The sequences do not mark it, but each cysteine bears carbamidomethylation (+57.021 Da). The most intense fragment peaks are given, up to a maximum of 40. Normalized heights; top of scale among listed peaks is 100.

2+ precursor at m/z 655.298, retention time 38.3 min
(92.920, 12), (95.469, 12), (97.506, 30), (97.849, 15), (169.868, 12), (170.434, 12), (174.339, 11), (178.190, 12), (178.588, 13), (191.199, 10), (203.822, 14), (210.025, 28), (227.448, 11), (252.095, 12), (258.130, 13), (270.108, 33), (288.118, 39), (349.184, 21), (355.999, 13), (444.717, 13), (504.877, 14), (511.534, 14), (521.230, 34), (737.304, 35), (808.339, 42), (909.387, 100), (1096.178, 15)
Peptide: ESAITATDGDSSR
Assignment confidence: 99%
Modifications: none
Calculated mass: 1308.5794 Da
Intensity explained: 52%
Cleavages seen: 6 of 12
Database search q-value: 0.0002
Order taken from the database: E1-A3, T7-D8, G9-D10, S11-R13
Assignments: 349.184 -> y3; 521.230 -> y5; 737.304 -> y7; 808.339 -> y8; 909.387 -> y9; 288.118 -> b3; 270.108 -> b3-H2O

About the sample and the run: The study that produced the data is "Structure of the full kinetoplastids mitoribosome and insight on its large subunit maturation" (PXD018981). The study's record names Leishmania tarentolae and Trypanosoma cruzi cruzi. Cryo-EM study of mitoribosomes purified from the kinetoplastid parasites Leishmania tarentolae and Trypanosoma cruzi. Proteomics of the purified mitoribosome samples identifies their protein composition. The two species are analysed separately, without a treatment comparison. Protein cleavage by trypsin. Spectrometer: Q Exactive.